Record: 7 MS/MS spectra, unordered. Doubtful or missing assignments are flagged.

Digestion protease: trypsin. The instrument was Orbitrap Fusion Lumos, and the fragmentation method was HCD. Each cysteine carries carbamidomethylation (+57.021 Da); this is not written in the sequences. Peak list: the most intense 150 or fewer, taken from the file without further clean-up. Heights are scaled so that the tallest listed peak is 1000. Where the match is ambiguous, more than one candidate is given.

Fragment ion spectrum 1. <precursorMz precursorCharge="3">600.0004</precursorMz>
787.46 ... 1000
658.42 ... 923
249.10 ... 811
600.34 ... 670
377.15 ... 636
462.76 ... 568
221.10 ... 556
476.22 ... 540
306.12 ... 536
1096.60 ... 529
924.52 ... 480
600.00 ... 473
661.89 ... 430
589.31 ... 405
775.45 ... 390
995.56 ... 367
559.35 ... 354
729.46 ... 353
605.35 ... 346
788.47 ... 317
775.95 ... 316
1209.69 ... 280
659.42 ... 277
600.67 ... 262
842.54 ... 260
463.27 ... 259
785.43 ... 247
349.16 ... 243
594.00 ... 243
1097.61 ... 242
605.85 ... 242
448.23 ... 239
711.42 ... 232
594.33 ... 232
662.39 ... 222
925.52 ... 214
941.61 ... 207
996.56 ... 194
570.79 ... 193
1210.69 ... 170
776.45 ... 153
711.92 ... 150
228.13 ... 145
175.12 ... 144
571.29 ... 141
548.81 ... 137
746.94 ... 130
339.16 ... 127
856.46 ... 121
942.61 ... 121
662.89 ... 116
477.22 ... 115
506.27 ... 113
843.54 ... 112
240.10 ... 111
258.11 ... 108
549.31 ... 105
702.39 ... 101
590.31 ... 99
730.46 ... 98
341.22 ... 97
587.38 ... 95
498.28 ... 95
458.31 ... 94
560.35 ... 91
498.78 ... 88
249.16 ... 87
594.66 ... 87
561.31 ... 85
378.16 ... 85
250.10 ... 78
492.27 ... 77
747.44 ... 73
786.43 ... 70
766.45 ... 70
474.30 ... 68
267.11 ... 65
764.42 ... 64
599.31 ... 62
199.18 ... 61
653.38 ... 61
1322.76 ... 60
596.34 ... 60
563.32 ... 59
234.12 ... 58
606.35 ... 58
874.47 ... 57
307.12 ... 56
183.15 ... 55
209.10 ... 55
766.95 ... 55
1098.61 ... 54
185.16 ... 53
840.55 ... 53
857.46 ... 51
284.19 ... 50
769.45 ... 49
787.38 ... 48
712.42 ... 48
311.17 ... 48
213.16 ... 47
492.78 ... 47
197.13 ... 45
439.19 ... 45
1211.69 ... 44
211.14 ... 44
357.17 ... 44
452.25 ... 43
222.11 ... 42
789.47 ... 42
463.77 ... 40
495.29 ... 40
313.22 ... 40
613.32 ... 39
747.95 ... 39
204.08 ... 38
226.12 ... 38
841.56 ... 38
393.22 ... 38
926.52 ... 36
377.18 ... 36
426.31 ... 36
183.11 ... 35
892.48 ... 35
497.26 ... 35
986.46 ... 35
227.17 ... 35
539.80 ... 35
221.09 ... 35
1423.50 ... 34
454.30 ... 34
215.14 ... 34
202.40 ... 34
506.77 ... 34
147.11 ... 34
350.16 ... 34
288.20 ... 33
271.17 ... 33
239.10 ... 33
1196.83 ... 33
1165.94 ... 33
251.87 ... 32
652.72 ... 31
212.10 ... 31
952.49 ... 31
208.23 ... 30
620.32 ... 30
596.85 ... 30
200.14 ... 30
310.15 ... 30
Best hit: [Glu->pyro-Glu]-EHGAVILTAHEVTGLIR
Probability: 70%
Alternatives: none of these (prob. 30%)
Labelled peaks: {"787.46": "y7", "658.42": "y6", "249.10": "b2", "600.34": "parent^3+ 13C", "377.15": "b4", "462.76": "y8^2+", "221.10": "a2", "476.22": "b5", "306.12": "b3", "1096.60": "y10", "924.52": "y8", "600.00": "parent^3+", "661.89": "y12^2+", "589.31": "b6", "775.45": "y15^2+", "995.56": "y9", "559.35": "y5", "605.35": "y11^2+", "788.47": "y7 13C", "775.95": "y15^2+ 13C", "1209.69": "y11", "659.42": "y6 13C", "600.67": "parent^3+ 13C2", "463.27": "y8^2+ 13C", "785.43": "b8-H2O", "349.16": "a4", "594.00": "parent-H2O^3+", "1097.61": "y10 13C", "605.85": "y11^2+ 13C", "448.23": "a5", "711.42": "y13^2+", "594.33": "parent-H2O^3+ 13C", "662.39": "y12^2+ 13C", "925.52": "y8 13C", "996.56": "y9 13C", "570.79": "b11^2+", "1210.69": "y11 13C", "776.45": "y15^2+ 13C2", "711.92": "y13^2+ 13C", "228.13": "int. GAV", "175.12": "y1", "571.29": "b11^2+ 13C", "548.81": "y10^2+", "746.94": "y14^2+", "856.46": "b9-H2O", "662.89": "y12^2+ 13C2", "477.22": "b5 13C", "506.27": "b10^2+", "549.31": "y10^2+ 13C", "702.39": "b7", "590.31": "b6 13C", "341.22": "int. GAVI", "498.28": "y9^2+", "458.31": "y4", "560.35": "y5 13C", "498.78": "y9^2+ 13C", "594.66": "parent-H2O^3+ 13C2", "561.31": "a6", "378.16": "b4 13C", "250.10": "b2 13C", "747.44": "y14^2+ 13C", "786.43": "b8-H2O 13C", "766.45": "y15-H2O^2+", "267.11": "int. HE", "199.18": "int. IL-CO", "1322.76": "y12", "596.34": "y11-H2O^2+", "606.35": "y11^2+ 13C2", "874.47": "b9", "307.12": "b3 13C", "209.10": "int. AH", "766.95": "y15-H2O^2+ 13C", "1098.61": "y10 13C2", "185.16": "int. VI-CO", "857.46": "b9-H2O 13C", "284.19": "int. AVI", "769.45": "y7-H2O", "712.42": "y13^2+ 13C2", "213.16": "int. VI", "197.13": "int. LT-H2O", "439.19": "int. TAHE", "1211.69": "y11 13C2", "222.11": "a2 13C", "789.47": "y7 13C2", "463.77": "y8^2+ 13C2", "747.95": "y14^2+ 13C2", "393.22": "b8-H2O^2+", "926.52": "y8 13C2", "497.26": "b10-H2O^2+", "227.17": "int. IL", "539.80": "y10-H2O^2+", "215.14": "int. LT", "350.16": "a4 13C", "288.20": "y2", "271.17": "y2-NH3", "620.32": "b12^2+", "596.85": "y11-H2O^2+ 13C", "310.15": "int. TAH"}

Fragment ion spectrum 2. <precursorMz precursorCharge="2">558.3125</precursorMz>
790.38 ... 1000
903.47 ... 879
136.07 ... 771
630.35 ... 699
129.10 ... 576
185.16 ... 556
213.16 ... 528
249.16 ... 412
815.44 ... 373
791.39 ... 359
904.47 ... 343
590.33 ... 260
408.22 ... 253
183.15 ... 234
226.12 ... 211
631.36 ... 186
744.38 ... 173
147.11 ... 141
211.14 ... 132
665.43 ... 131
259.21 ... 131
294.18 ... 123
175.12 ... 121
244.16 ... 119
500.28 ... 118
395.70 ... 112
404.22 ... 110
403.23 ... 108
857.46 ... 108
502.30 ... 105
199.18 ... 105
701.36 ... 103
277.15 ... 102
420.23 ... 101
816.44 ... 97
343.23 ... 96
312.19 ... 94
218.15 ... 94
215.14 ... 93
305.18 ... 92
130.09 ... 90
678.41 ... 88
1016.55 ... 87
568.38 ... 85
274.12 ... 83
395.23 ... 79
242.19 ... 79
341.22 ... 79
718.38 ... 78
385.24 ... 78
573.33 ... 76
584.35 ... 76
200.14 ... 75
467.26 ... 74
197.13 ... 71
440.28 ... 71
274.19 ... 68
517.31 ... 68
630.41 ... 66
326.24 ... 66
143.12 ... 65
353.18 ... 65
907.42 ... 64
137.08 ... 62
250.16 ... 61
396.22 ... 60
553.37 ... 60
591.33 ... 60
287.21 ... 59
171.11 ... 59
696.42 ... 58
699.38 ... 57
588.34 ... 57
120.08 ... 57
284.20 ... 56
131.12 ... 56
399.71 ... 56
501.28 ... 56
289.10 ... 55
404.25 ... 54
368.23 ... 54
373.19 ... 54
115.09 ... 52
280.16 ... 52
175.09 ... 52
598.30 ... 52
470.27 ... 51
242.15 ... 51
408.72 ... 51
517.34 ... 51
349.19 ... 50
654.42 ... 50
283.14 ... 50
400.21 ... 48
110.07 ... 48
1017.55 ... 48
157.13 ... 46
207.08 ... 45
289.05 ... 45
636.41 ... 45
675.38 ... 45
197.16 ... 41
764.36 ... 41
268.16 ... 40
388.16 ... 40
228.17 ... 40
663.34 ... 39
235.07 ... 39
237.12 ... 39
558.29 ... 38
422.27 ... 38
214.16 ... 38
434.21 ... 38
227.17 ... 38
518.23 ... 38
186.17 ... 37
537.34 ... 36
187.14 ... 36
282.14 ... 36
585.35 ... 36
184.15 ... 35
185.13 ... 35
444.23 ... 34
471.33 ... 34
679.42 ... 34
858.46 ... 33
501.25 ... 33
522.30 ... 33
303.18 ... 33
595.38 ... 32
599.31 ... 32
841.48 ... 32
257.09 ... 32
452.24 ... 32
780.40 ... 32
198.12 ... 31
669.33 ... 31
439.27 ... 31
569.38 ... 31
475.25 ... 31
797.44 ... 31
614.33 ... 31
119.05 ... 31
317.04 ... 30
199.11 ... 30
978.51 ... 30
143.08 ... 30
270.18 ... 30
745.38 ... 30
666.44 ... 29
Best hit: VLLCGAVLS[Formyl]R
Probability: 90%
Alternatives: none in contention
Calculated monoisotopic mass: 1114.6169 Da; Explained intensity: 36%; Bond coverage: 8 of 9
Labelled peaks: {"790.38": "y7", "903.47": "y8", "630.35": "y6", "185.16": "a2", "213.16": "b2", "791.39": "y7 13C", "904.47": "y8 13C", "631.36": "y6 13C", "175.12": "y1", "395.70": "y7^2+", "403.23": "y3", "502.30": "y4", "1016.55": "y9", "341.22": "int. GAVL", "573.33": "y5", "326.24": "b3", "284.20": "int. AVL", "289.10": "int. CGA", "1017.55": "y9 13C", "388.16": "int. CGAV", "214.16": "b2 13C", "186.17": "a2 13C", "444.23": "int. LLCG", "452.24": "y8^2+", "614.33": "b6"}

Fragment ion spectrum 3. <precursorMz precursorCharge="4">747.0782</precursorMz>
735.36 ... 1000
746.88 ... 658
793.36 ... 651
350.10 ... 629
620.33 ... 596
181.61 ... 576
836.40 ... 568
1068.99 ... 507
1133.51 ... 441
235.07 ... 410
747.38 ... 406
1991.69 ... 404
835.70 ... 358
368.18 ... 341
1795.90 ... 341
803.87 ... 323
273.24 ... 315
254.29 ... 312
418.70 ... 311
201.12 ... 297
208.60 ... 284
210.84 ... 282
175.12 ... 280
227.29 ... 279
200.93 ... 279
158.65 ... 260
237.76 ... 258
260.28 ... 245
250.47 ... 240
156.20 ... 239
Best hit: SM[Oxidation]DLEQECEQLREELNETN[Deamidated]SETKR
Probability: 90%
Alternatives: none in contention
Calculated monoisotopic mass: 2984.2975 Da; Explained intensity: 42%; Bond coverage: 8 of 23
Labelled peaks: {"735.36": "y6", "350.10": "b3", "620.33": "y5", "836.40": "y7", "1068.99": "y17^2+", "1133.51": "y18^2+", "235.07": "b2", "368.18": "y6^2+", "418.70": "y7^2+", "175.12": "y1"}

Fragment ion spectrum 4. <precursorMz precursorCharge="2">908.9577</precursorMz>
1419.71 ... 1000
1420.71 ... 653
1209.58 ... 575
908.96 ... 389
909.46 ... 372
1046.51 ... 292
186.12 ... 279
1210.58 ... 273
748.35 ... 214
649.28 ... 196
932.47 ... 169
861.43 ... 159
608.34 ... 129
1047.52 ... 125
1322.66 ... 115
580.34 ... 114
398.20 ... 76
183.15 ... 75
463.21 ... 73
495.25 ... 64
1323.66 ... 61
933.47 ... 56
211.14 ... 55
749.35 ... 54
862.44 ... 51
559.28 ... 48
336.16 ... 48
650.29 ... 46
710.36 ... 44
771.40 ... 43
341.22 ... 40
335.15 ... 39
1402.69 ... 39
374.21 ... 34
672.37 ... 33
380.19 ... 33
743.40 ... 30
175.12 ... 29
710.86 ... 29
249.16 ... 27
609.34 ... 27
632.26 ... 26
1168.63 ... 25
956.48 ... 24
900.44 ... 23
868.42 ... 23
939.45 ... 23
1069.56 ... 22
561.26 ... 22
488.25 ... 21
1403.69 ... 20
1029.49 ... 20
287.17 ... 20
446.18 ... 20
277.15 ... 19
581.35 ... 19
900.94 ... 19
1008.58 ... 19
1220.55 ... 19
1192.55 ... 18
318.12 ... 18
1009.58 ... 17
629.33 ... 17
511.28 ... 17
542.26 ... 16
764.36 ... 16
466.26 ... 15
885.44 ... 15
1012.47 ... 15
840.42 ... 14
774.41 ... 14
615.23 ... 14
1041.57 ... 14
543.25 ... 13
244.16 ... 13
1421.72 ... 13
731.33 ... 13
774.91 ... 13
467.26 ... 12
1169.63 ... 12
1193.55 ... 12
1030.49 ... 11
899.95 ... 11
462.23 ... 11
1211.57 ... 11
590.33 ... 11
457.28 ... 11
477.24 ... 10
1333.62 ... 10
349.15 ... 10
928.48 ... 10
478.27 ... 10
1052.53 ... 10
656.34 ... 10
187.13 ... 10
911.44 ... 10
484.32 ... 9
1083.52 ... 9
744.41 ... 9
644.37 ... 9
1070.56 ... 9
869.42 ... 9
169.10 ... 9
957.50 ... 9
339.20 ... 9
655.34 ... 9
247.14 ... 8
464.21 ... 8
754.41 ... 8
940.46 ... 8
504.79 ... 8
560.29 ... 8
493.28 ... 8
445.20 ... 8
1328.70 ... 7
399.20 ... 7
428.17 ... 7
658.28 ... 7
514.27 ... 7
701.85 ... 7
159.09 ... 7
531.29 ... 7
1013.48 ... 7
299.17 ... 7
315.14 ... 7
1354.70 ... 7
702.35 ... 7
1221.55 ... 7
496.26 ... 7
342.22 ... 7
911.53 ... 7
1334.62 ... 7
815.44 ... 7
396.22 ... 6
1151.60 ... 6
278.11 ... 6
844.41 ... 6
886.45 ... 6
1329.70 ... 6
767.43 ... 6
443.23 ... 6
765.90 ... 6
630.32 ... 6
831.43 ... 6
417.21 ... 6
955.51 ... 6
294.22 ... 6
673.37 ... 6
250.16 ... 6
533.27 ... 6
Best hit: [Glu->pyro-Glu]-ETGKPIYNAIVWQCR
Probability: 75%
Alternatives: none of these (prob. 25%)
Labelled peaks: {"1419.71": "y11", "1420.71": "y11 13C", "1209.58": "y9", "908.96": "parent^2+", "909.46": "parent^2+ 13C", "1046.51": "y8", "186.12": "int. GK", "1210.58": "y9 13C", "748.35": "y5", "649.28": "y4", "932.47": "y7", "861.43": "y6", "608.34": "b6", "1047.52": "y8 13C", "1322.66": "y10", "580.34": "a6", "398.20": "b4", "183.15": "int. PI-CO", "463.21": "y3", "495.25": "b5", "1323.66": "y10 13C", "933.47": "y7 13C", "211.14": "int. PI", "749.35": "y5 13C", "862.44": "y6 13C", "559.28": "int. PIYNA", "650.29": "y4 13C", "710.36": "y11^2+", "771.40": "b7", "335.15": "y2", "1402.69": "y11-NH3", "374.21": "int. PIY", "672.37": "int. PIYNAI", "380.19": "b4-H2O", "743.40": "a7", "175.12": "y1", "710.86": "y11^2+ 13C", "249.16": "int. IY-CO", "609.34": "b6 13C", "632.26": "y4-NH3", "1168.63": "b11", "956.48": "b9", "900.44": "parent-NH3^2+", "868.42": "b8-NH3", "939.45": "b9-NH3", "1069.56": "b10", "488.25": "int. PIYN", "1403.69": "y11-NH3 13C", "1029.49": "y8-NH3", "287.17": "int. TGK", "446.18": "y3-NH3", "277.15": "int. IY", "581.35": "a6 13C", "900.94": "parent-NH3^2+ 13C", "1192.55": "y9-NH3", "318.12": "y2-NH3", "885.44": "b8", "774.41": "y12^2+", "1041.57": "a10", "1421.72": "y11 13C2", "731.33": "y5-NH3", "774.91": "y12^2+ 13C", "467.26": "a5", "1169.63": "b11 13C", "1193.55": "y9-NH3 13C", "1030.49": "y8-NH3 13C", "899.95": "parent-H2O^2+", "462.23": "int. IYNA", "1211.57": "y9 13C2", "590.33": "b6-H2O", "477.24": "b5-H2O", "349.15": "int. YNA", "928.48": "a9", "1052.53": "b10-NH3", "187.13": "int. GK 13C", "744.41": "a7 13C", "1070.56": "b10 13C", "869.42": "b8-NH3 13C", "464.21": "y3 13C", "940.46": "b9-NH3 13C", "560.29": "int. PIYNA 13C", "399.20": "b4 13C", "701.85": "y11-NH3^2+", "159.09": "W immonium", "299.17": "int. NAI", "315.14": "int. WQ", "1354.70": "b12", "702.35": "y11-NH3^2+ 13C", "496.26": "b5 13C", "1151.60": "b11-NH3", "278.11": "int. YN", "844.41": "y6-NH3", "886.45": "b8 13C", "443.23": "b8^2+", "765.90": "y12-NH3^2+", "673.37": "int. PIYNAI 13C", "250.16": "int. IY-CO 13C"}

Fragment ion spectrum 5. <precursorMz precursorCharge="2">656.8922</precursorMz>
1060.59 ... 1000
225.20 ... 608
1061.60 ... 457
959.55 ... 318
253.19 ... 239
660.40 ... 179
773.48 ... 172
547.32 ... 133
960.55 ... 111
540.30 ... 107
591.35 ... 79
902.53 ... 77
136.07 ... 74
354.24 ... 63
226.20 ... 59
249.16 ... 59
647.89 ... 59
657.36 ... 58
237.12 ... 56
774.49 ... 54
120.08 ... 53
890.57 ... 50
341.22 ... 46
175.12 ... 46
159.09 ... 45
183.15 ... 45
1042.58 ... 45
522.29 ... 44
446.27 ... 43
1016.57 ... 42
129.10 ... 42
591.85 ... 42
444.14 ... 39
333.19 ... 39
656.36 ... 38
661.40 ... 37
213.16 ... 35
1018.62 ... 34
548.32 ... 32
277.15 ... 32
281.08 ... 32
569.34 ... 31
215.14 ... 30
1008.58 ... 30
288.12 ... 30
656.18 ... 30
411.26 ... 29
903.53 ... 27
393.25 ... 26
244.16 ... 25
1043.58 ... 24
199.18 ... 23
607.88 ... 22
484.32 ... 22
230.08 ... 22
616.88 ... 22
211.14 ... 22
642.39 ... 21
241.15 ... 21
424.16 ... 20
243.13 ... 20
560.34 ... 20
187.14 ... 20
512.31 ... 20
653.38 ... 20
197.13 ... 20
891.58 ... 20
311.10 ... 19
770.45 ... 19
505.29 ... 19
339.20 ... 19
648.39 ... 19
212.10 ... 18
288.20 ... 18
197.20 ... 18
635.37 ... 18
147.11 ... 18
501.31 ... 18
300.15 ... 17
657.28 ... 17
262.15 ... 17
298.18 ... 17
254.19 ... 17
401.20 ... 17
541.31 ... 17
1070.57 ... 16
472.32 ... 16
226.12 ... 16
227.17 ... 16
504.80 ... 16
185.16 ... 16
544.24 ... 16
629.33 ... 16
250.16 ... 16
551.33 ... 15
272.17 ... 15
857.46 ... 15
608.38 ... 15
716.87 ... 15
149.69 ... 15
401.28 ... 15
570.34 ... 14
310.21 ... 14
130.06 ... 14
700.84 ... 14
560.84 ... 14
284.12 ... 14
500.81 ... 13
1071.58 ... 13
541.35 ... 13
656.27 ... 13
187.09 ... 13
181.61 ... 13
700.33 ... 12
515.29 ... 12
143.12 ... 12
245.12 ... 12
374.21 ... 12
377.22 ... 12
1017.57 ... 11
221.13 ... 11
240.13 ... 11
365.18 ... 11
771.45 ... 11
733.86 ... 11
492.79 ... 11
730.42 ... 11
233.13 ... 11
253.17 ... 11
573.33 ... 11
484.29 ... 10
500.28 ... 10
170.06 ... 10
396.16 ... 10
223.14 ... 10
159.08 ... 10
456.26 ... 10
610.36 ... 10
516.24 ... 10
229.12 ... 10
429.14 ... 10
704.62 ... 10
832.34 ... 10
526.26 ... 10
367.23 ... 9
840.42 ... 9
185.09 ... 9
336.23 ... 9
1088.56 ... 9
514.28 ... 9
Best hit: [Delta:H(2)C(2)]-LLTGELLTLASR
Probability: 70%
Alternatives: none of these (prob. 30%)
Labelled peaks: {"1060.59": "y10", "225.20": "a2", "1061.60": "y10 13C", "959.55": "y9", "253.19": "b2", "660.40": "y6", "773.48": "y7", "547.32": "y5", "960.55": "y9 13C", "540.30": "b5", "902.53": "y8", "354.24": "b3", "226.20": "a2 13C", "647.89": "parent-H2O^2+", "774.49": "y7 13C", "175.12": "y1", "1042.58": "y10-H2O", "522.29": "b5-H2O", "446.27": "y4", "333.19": "y3", "661.40": "y6 13C", "548.32": "y5 13C", "215.14": "int. LT", "288.12": "int. TGE", "411.26": "b4", "903.53": "y8 13C", "393.25": "b4-H2O", "1043.58": "y10-H2O 13C", "199.18": "int. LL-CO", "642.39": "y6-H2O", "243.13": "int. EL", "187.14": "int. LT-CO", "512.31": "a5", "653.38": "b6", "197.13": "int. LT-H2O", "648.39": "parent-H2O^2+ 13C", "635.37": "b6-H2O", "300.15": "int. GEL", "262.15": "y2", "254.19": "b2 13C", "401.20": "int. LTGE", "541.31": "b5 13C", "227.17": "int. LL", "245.12": "y2-NH3", "159.08": "int. TG", "336.23": "b3-H2O"}

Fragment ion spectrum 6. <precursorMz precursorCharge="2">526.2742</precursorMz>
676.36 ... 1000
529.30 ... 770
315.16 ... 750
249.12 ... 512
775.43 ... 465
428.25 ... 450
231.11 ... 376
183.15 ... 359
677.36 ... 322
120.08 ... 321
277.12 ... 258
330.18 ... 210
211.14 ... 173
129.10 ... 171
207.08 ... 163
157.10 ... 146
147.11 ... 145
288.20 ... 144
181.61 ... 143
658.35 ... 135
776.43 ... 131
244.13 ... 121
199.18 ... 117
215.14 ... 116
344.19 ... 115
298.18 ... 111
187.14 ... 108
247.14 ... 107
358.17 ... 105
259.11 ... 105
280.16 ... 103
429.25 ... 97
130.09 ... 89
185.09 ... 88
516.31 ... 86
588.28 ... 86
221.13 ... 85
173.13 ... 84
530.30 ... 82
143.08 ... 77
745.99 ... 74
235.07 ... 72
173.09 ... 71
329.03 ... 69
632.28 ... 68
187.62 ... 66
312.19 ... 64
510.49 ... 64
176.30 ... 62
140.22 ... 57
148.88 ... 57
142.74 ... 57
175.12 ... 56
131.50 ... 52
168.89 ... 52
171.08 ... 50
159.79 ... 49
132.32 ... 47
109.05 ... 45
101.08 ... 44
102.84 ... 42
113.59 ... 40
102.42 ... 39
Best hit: EFVFTIAD[Dehydrated]K
Probability: 90%
Alternatives: none in contention
Calculated monoisotopic mass: 1050.5386 Da; Explained intensity: 62%; Bond coverage: 7 of 8
Labelled peaks: {"676.36": "y6", "529.30": "y5", "315.16": "y3", "249.12": "a2", "775.43": "y7", "428.25": "y4", "677.36": "y6 13C", "120.08": "F immonium", "277.12": "b2", "129.10": "y1-H2O", "147.11": "y1", "658.35": "y6-H2O", "776.43": "y7 13C", "244.13": "y2", "215.14": "int. TI", "187.14": "int. TI-CO", "247.14": "int. FV", "358.17": "b3-H2O", "259.11": "b2-H2O", "429.25": "y4 13C", "130.09": "y1-NH3", "530.30": "y5 13C"}

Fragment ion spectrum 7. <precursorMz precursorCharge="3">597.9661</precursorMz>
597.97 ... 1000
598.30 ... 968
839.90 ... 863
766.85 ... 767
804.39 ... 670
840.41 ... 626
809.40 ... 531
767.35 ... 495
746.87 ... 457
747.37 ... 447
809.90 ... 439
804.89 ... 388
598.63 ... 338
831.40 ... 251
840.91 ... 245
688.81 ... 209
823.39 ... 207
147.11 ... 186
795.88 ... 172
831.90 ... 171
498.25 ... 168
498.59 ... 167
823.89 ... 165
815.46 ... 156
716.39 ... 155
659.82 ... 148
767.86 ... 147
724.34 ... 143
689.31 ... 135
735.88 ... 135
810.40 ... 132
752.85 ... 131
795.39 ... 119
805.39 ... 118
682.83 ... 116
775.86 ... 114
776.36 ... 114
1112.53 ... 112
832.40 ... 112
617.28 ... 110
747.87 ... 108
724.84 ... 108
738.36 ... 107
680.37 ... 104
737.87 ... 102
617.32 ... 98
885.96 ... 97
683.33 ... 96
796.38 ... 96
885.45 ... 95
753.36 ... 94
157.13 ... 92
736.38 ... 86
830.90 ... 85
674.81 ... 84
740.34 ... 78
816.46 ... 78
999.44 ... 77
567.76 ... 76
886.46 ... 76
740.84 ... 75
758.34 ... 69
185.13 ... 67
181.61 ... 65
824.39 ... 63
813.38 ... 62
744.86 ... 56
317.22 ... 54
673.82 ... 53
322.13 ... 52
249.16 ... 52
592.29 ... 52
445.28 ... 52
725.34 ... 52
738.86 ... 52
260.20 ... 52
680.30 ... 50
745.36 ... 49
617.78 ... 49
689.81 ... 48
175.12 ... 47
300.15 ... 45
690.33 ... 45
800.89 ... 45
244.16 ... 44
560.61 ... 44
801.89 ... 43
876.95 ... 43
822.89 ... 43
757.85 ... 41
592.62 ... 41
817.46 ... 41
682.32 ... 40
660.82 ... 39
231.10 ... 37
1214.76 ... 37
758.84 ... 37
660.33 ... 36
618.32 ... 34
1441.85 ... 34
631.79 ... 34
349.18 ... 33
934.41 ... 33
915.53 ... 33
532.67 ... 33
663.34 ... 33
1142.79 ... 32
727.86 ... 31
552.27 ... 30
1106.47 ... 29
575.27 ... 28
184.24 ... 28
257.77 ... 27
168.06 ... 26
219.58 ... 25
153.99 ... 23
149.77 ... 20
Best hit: LADLRGQNEDQNVGIK, carrying a sodium ion in place of a proton (+21.982 Da) at an undetermined site
Probability: 90%
Alternatives: none in contention
Labelled peaks: {"597.97": "parent^3+", "598.30": "parent^3+ 13C", "839.90": "y15^2+", "766.85": "b14^2+", "804.39": "y14^2+", "840.41": "y15^2+ 13C", "767.35": "b14^2+ 13C", "746.87": "y13^2+", "747.37": "y13^2+ 13C", "804.89": "y14^2+ 13C", "598.63": "parent^3+ 13C2", "831.40": "y15-NH3^2+", "840.91": "y15^2+ 13C2", "688.81": "b12^2+", "823.39": "b15^2+", "147.11": "y1", "795.88": "y14-NH3^2+", "831.90": "y15-NH3^2+ 13C", "498.25": "y13^3+", "498.59": "y13^3+ 13C", "823.89": "b15^2+ 13C", "767.86": "b14^2+ 13C2", "689.31": "b12^2+ 13C", "795.39": "y7", "805.39": "y14^2+ 13C2", "832.40": "y15-NH3^2+ 13C2", "747.87": "y13^2+ 13C2", "738.36": "y13-NH3^2+", "737.87": "y13-H2O^2+", "796.38": "y14-NH3^2+ 13C", "157.13": "a2", "830.90": "y15-H2O^2+", "567.76": "b10^2+", "758.34": "b14-NH3^2+", "185.13": "b2", "824.39": "b15^2+ 13C2", "317.22": "y3", "592.29": "parent-NH3^3+", "738.86": "y13-NH3^2+ 13C", "260.20": "y2", "680.30": "b12-NH3^2+", "689.81": "b12^2+ 13C2", "300.15": "b3", "690.33": "y12^2+", "757.85": "b14-H2O^2+", "592.62": "parent-NH3^3+ 13C", "758.84": "b14-NH3^2+ 13C", "631.79": "b11^2+"}